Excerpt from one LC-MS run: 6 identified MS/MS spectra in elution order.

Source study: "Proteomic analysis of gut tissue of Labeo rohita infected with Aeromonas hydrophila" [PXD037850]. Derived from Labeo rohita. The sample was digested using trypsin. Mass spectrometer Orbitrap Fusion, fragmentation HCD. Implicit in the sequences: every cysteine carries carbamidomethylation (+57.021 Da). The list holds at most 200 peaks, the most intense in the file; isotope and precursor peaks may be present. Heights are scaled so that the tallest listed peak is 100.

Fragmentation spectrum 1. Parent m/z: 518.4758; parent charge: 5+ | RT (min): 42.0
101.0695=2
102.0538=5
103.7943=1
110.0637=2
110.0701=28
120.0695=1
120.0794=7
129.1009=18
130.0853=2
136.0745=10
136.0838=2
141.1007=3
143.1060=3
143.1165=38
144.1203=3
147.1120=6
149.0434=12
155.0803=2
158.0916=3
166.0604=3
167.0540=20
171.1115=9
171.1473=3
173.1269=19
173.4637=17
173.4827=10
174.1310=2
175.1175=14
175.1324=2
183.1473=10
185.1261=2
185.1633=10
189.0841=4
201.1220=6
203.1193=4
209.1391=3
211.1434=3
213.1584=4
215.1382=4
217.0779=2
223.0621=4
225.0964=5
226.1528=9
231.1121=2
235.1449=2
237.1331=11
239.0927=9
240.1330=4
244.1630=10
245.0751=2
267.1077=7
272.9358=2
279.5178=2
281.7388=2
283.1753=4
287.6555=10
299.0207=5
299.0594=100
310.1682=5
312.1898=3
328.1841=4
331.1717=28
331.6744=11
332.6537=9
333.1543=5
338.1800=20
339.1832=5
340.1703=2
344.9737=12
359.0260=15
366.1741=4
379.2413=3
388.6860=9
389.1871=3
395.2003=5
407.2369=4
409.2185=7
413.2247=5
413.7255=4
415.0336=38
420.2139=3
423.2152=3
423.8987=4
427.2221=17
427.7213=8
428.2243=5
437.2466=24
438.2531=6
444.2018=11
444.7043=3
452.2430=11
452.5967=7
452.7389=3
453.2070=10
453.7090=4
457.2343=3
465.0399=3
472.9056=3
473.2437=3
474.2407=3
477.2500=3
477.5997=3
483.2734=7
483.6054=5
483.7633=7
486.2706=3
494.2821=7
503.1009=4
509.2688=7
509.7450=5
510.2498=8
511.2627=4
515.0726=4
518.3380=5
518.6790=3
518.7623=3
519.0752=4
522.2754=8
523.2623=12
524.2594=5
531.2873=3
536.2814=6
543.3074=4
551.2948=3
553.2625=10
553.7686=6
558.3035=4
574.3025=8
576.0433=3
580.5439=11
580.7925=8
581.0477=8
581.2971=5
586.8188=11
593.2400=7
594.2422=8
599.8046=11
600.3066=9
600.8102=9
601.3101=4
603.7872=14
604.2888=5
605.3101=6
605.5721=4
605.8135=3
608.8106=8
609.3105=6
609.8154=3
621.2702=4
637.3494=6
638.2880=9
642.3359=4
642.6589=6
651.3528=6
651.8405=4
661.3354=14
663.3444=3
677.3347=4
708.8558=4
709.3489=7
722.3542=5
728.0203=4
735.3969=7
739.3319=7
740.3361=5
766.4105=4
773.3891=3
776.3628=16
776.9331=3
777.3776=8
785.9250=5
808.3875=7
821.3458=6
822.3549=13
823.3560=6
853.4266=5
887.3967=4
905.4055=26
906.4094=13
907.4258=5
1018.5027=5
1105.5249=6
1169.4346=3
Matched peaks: 175.12 (y1 +R), 338.18 (y2 +Y), 437.25 (y3 +V), 574.30 (y4 +H), 287.66 (y4^2), 661.34 (y5 +S), 331.17 (y5^2), 776.36 (y6 +D), 388.69 (y6^2), 905.41 (y7 +E), 453.21 (y7^2), 1018.50 (y8 +I), 509.75 (y8^2), 340.17 (y8^3), 1105.52 (y9 +S), 553.26 (y9^2), 603.79 (y10^2 +T), 708.86 (y12^2 +PL), 472.91 (y12^3), 642.34 (y17^3), 171.11 (b2 +GL), 407.24 (b4 +VH), 536.28 (b5 +E), 474.24 (b9^2), 586.82 (b11^2 +PK), 423.90 (b12^3 +P), 785.93 (b15^2 +LTS), 158.09 (y1-NH3), 420.21 (y3-NH3), 887.40 (y7-H2O), 444.20 (y7-H2O^2), 776.93 (b15-H2O^2), 143.12 (a2), 379.24 (a4), 515.07 (precursor-NH3^5), 283.18 (int GPK), 312.19 (int PLT), 366.17 (int VHE), 395.20 (int HEK), 509.27 (int PEGPK), 102.05 (imm. E), 110.07 (imm. H), 136.07 (imm. Y), 144.12 (a2 iso1), 331.67 (y5^2 iso1), 339.18 (y2 iso1), 389.19 (y6^2 iso1), 438.25 (y3 iso1), 444.70 (y7-H2O^2 iso1), 453.71 (y7^2 iso1), 473.24 (y12^3 iso1), 553.77 (y9^2 iso1), 604.29 (y10^2 iso1), 906.41 (y7 iso1)
Candidate: GLVHEKPEGPKPLTSIEDSHVYR
Estimated confidence: high, 99%
Close rivals: none
Mass error: +1.2 ppm
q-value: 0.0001
Residues whose order the peaks leave open: G1-L2, V3-H4, P7-G9, P10-K11
Likely also present: RHEVPPHIYSITDNAYR, charge 4, m/z 517.76; its peaks: 409.22 (y3), 522.28 (b4), 523.26 (y4), 638.29 (y5), 739.33 (y6)

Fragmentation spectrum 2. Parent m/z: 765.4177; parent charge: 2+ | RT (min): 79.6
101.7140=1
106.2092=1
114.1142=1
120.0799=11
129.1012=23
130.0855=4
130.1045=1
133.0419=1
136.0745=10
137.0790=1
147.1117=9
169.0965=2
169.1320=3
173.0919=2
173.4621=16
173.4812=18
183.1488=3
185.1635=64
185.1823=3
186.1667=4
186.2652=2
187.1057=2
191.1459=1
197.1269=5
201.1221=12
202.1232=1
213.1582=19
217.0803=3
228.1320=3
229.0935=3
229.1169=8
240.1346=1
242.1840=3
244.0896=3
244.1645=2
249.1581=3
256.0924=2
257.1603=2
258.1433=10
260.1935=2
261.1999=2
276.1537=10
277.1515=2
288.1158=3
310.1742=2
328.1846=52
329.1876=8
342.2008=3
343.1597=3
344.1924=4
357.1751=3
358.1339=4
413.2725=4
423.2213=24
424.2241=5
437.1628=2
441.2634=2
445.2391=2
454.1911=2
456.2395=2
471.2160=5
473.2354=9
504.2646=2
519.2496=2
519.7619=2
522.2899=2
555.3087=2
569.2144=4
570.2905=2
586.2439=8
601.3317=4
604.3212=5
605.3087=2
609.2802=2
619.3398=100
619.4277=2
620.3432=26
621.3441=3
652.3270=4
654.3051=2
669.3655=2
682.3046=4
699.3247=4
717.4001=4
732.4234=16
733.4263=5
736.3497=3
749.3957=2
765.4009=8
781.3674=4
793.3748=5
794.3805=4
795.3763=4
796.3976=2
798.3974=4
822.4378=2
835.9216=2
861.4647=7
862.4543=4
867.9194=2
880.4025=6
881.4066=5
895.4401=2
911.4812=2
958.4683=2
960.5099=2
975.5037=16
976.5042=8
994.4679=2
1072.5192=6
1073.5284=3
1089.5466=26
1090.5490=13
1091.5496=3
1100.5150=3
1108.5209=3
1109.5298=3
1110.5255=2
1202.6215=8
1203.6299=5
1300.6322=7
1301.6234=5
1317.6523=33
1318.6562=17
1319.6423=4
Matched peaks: 147.11 (y1 +K), 276.15 (y2 +E), 423.22 (y3 +F), 522.29 (y4 +V), 619.34 (y5 +P), 732.42 (y6 +I), 861.46 (y7 +E), 975.50 (y8 +N), 1089.55 (y9 +N), 1202.62 (y10 +L), 1317.65 (y11 +D), 213.16 (b2 +VI), 328.18 (b3 +D), 441.26 (b4 +L), 555.31 (b5 +N), 798.40 (b7 +NE), 911.48 (b8 +I), 129.10 (y1-H2O), 130.09 (y1-NH3), 258.14 (y2-H2O), 601.33 (y5-H2O), 958.47 (y8-NH3), 1072.52 (y9-NH3), 1300.63 (y11-NH3), 310.17 (b3-H2O), 652.33 (b6-NH3), 781.37 (b7-NH3), 185.16 (a2), 413.27 (a4), 169.13 (int PV-CO), 197.13 (int PV), 201.12 (int ID-CO), 228.13 (int LN), 229.09 (int NN), 229.12 (int ID), 244.09 (int NE), 342.20 (int IDL), 343.16 (int DLN), 344.19 (int PVF), 357.18 (int NEI), 358.13 (int NNE), 456.24 (int IDLN), 471.22 (int LNNE), 473.24 (int PVFE), 120.08 (imm. F), 130.10 (y1-H2O iso1), 186.17 (a2 iso1), 202.12 (int ID-CO iso1), 329.19 (b3 iso1), 424.22 (y3 iso1), 620.34 (y5 iso1), 621.34 (y5 iso2), 733.43 (y6 iso1), 976.50 (y8 iso1), 1073.53 (y9-NH3 iso1), 1090.55 (y9 iso1), 1091.55 (y9 iso2), 1203.63 (y10 iso1), 1318.66 (y11 iso1)
Candidate: VIDLNNEIPVFEK
Estimated confidence: high, 99%
Close rivals: none
Mass error: +4.7 ppm
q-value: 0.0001
Residues whose order the peaks leave open: V1-I2

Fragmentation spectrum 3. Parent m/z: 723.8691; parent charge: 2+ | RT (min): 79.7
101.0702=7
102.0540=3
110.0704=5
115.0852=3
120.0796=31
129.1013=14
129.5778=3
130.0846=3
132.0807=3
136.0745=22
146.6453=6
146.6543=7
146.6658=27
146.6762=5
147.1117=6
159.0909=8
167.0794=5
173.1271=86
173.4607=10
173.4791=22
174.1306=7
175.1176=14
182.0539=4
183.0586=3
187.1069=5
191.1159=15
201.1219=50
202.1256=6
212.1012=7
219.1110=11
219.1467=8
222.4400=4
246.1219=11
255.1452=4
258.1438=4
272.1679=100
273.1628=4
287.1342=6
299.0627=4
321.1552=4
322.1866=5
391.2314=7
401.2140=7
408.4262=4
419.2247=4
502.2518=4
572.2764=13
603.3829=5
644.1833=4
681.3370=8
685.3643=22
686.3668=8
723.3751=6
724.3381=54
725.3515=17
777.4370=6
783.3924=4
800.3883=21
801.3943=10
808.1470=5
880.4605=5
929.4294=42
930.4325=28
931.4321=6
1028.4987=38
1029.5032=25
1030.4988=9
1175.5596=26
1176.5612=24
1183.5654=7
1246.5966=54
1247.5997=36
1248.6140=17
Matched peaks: 175.12 (y1 +R), 572.28 (y4 +AYY), 685.36 (y5 +L), 800.39 (y6 +D), 929.43 (y7 +E), 1028.50 (y8 +V), 1175.56 (y9 +F), 1246.60 (y10 +A), 201.12 (b2 +TV), 419.22 (b4 +AF), 321.16 (y2-NH3), 401.21 (b4-H2O), 173.13 (a2), 391.23 (a4), 191.12 (int AF-CO), 219.11 (int AF), 102.05 (imm. E), 120.08 (imm. F), 136.07 (imm. Y), 174.13 (a2 iso1), 202.13 (b2 iso1), 686.37 (y5 iso1), 801.39 (y6 iso1), 930.43 (y7 iso1), 931.43 (y7 iso2), 1029.50 (y8 iso1), 1030.50 (y8 iso2), 1176.56 (y9 iso1), 1247.60 (y10 iso1), 1248.61 (y10 iso2)
Candidate: TVAFVEDLAYYR
Estimated confidence: high, 99%
Close rivals: none
Mass error: +3.2 ppm
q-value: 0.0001
Residues whose order the peaks leave open: T1-V2, A9-Y11

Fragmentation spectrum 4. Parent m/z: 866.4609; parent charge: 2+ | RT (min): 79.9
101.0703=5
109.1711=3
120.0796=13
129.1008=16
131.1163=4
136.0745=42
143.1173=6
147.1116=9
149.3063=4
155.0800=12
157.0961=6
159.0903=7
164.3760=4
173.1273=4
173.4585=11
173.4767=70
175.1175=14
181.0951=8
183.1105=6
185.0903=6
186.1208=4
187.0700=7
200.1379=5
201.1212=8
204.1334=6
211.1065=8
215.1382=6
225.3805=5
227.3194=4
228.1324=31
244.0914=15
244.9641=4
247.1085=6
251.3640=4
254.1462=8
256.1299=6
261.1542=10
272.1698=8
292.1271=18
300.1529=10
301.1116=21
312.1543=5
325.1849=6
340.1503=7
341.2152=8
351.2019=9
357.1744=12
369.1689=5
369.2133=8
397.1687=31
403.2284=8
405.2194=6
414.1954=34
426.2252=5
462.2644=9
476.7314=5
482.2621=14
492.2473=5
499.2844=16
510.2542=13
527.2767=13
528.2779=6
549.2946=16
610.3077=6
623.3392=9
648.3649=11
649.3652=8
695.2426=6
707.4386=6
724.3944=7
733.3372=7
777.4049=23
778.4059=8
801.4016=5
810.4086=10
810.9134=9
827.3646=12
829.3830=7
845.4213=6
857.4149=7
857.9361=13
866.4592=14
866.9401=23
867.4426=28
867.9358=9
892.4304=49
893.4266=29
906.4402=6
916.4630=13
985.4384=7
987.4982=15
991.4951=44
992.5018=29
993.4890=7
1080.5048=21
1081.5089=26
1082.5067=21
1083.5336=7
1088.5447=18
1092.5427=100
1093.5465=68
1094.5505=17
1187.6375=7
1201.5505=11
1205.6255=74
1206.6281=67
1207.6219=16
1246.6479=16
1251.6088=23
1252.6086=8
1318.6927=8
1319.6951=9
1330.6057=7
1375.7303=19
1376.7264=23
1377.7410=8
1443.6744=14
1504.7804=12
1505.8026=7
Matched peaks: 175.12 (y1 +R), 462.26 (y4 +SSL), 549.29 (y5 +S), 648.36 (y6 +V), 777.40 (y7 +E), 892.43 (y8 +D), 991.50 (y9 +V), 1092.54 (y10 +T), 1205.63 (y11 +L), 1375.73 (y13 +GL), 1504.78 (y14 +E), 228.13 (b2 +LN), 357.17 (b3 +E), 414.20 (b4 +G), 527.28 (b5 +L), 801.40 (y15-NH3^2), 211.11 (b2-NH3), 340.15 (b3-NH3), 397.17 (b4-NH3), 510.25 (b5-NH3), 623.34 (b6-NH3), 200.14 (a2), 499.28 (a5), 857.94 (precursor-NH3^2), 173.13 (int TV-CO), 183.11 (int TV-H2O), 187.07 (int EG), 201.12 (int TV), 215.14 (int LT), 244.09 (int NE), 300.15 (int EGL), 301.11 (int NEG), 528.28 (b5 iso1), 649.37 (y6 iso1), 778.41 (y7 iso1), 893.43 (y8 iso1), 992.50 (y9 iso1), 1093.55 (y10 iso1), 1094.55 (y10 iso2), 1206.63 (y11 iso1), 1207.62 (y11 iso2), 1376.73 (y13 iso1), 1377.74 (y13 iso2)
Candidate: LNEGLLTVDEVSSSLR
Estimated confidence: high, 98%
Close rivals: none
Mass error: +1.3 ppm
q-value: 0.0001
Residues whose order the peaks leave open: L1-N2, S13-L15
Likely also present: LPGTIYTAAAEIEAAGGK, charge 2, m/z 866.96; its peaks: 147.11 (y1), 204.13 (y2), 261.15 (y3), 369.21 (b4), 403.23 (y5), 916.46 (y10), 987.50 (y11), 1088.54 (y12), 1251.61 (y13)

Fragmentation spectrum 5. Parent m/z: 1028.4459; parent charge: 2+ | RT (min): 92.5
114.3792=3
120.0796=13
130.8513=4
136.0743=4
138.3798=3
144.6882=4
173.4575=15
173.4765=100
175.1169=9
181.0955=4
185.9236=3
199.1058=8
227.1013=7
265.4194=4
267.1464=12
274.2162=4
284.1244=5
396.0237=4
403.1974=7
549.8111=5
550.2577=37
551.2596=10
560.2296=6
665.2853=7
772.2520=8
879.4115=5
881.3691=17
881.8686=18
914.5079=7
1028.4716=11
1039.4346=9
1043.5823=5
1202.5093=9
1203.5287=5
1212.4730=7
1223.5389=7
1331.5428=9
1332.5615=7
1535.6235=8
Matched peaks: 175.12 (y1 +R), 550.26 (y4 +PYD), 665.29 (y5 +D), 879.41 (y7 +TL), 1039.43 (y8 +C), 1202.51 (y9 +Y), 1331.54 (y10 +E), 1535.62 (y12 +GF), 881.37 (y14^2 +PE), 267.15 (a2), 560.23 (int PEGFE), 120.08 (imm. F), 136.07 (imm. Y), 551.26 (y4 iso1), 881.87 (y14^2 iso1)
Candidate: FFPEGFEYCTLDPYDR
Estimated confidence: high, 99%
Close rivals: none
Mass error: +2.5 ppm
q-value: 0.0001
Residues whose order the peaks leave open: P3-E4, G5-F6, T10-L11, P13-D15

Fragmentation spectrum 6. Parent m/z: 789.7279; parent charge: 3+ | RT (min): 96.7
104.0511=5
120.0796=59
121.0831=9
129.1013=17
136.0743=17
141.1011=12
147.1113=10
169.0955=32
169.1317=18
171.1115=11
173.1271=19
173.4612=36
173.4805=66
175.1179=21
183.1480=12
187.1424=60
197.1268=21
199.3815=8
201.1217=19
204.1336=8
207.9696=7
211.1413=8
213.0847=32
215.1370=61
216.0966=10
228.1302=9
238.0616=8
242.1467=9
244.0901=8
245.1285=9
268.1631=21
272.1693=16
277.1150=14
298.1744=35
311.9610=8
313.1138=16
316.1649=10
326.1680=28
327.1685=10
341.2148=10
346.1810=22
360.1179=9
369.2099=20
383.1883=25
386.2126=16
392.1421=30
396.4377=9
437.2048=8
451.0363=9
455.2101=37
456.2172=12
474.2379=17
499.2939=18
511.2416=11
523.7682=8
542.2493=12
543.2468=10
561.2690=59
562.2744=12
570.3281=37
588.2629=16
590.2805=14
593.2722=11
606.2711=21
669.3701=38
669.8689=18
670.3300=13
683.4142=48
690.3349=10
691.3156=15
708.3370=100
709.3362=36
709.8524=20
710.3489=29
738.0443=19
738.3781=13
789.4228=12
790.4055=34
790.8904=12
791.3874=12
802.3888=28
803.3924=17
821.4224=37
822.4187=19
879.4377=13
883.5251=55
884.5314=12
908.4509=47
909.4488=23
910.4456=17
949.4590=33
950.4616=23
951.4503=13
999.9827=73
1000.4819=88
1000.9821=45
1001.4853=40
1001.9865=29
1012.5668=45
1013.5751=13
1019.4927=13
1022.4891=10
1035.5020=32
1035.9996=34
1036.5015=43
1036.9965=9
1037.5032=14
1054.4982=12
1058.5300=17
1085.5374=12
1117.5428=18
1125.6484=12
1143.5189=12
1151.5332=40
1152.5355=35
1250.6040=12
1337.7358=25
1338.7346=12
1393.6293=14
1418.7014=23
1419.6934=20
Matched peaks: 175.12 (y1 +R), 346.18 (y3 +GN), 474.24 (y4 +Q), 561.27 (y5 +S), 708.34 (y6 +F), 821.42 (y7 +L), 908.45 (y8 +S), 1151.53 (y10 +DQ), 1250.60 (y11 +V), 1418.70 (y13 +PA), 709.85 (y13^2), 215.14 (b2 +TL), 606.27 (b5 +FED), 802.39 (b7 +PV), 949.46 (b8 +F), 1117.54 (b10 +PA), 691.32 (y6-NH3), 197.13 (b2-H2O), 588.26 (b5-H2O), 187.14 (a2), 268.16 (int PAV), 316.16 (int FPA), 383.19 (int PAVD), 392.14 (int FED), 120.08 (imm. F), 121.08 (imm. F iso1), 562.27 (y5 iso1), 709.34 (y6 iso1), 710.35 (y13^2 iso1), 803.39 (b7 iso1), 822.42 (y7 iso1), 909.45 (y8 iso1), 910.45 (y8 iso2), 950.46 (b8 iso1), 1152.54 (y10 iso1), 1419.69 (y13 iso1)
Candidate: TLFEDPVFPAVDQSLFSQGNR
Estimated confidence: high, 99%
Close rivals: none
Mass error: +3.2 ppm
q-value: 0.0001
Residues whose order the peaks leave open: T1-L2, F3-D5, P6-V7, P9-A10, D12-Q13, G19-N20